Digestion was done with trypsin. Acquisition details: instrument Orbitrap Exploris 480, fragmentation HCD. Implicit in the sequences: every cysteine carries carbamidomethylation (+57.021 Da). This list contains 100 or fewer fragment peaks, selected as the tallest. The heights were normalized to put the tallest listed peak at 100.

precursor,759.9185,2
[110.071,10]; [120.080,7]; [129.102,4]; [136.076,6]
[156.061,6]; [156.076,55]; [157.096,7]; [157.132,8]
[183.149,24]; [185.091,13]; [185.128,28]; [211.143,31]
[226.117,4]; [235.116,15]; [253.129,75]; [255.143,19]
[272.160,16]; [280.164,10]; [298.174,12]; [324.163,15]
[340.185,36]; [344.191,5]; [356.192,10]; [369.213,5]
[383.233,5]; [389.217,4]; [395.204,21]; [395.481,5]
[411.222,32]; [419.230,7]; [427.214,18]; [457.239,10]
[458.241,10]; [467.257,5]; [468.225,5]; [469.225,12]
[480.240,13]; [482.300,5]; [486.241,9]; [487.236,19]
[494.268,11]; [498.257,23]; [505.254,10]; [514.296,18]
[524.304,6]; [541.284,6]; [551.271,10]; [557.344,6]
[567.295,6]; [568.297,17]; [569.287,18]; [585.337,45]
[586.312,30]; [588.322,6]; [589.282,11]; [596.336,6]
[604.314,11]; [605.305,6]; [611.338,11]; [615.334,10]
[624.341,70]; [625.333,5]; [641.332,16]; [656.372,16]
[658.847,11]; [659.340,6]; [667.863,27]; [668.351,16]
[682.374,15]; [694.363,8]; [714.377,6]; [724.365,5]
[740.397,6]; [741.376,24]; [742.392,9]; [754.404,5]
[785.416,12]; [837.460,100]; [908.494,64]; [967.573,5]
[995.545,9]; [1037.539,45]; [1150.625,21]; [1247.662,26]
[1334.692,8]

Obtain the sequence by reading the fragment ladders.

Precursor neutral mass is 1517.822 Da (m/z 759.9185, charge state 2+).

Here is the y series, read from the C-terminus and starting from water plus a proton (19.018):
y1 156.076: +137.058 = H
y2 253.129: +97.053 = P
y3 324.163: +71.034 = A
y4 395.204: +71.041 = A
y5 494.268: +99.064 = V
y6 641.332: +147.064 = F
y7 740.397: +99.065 = V
y8 837.460: +97.063 = P
y9 908.494: +71.034 = A
y10 1037.539: +129.045 = E
y11 1150.625: +113.086 = L/I
y12 1247.662: +97.037 = P
y13 1334.692: +87.030 = S
Delta (MH+ - last y): 184.14 = a gap that fits A + L/I (order open)

b ions: N-terminus first, starting mass one proton (1.007):
b2 185.128: +184.121 = a gap that fits A + L/I (order open)
b3 272.160: +87.032 = S
b4 369.213: +97.053 = P
b5 482.300: +113.087 = L/I
b6 611.338: +129.038 = E
b7 682.374: +71.036 = A

These steps get as far as [184.121 Da]SPLEAPVFVAAPH, leaving the gaps open. L stands for leucine or isoleucine, which have the same mass.

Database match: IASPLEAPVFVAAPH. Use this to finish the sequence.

- IA: calculated 184.121, observed 184.121
Whole peptide: calculated 1517.824 Da, measured 1517.822.

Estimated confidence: 99%
Peak labels: 837.46 (y8), 253.13 (y2), 624.34 (y12(2+)), 908.49 (y9), 156.08 (y1), 1037.54 (y10), 585.34 (PVFVAA internal), 340.19 (PLE internal), 411.22 (PLEA internal), 211.14 (PL internal), 185.13 (b2), 667.86 (y13(2+)), 1247.66 (y12), 183.15 (PL-CO internal), 1150.63 (y11), 395.20 (y4), 427.21 (SPLE internal), 641.33 (y6), 272.16 (b3), 682.37 (b7), 324.16 (y3), 235.12 (y2-H2O), 185.09 (SP internal), 298.17 (SPL internal), 611.34 (b6), 494.27 (y5), 658.85 (y13-H2O(2+)), 280.16 (SPL-H2O internal), 110.07 (immonium H), 615.33 (y12-H2O(2+)), 157.13 (a2), 1334.69 (y13), 694.36 (y14-H2O(2+)), 157.10 (SP-CO internal), 120.08 (immonium F), 419.23 (y8(2+)), 740.40 (y7), 482.30 (b5), 369.21 (b4), 389.22 (FVAA internal)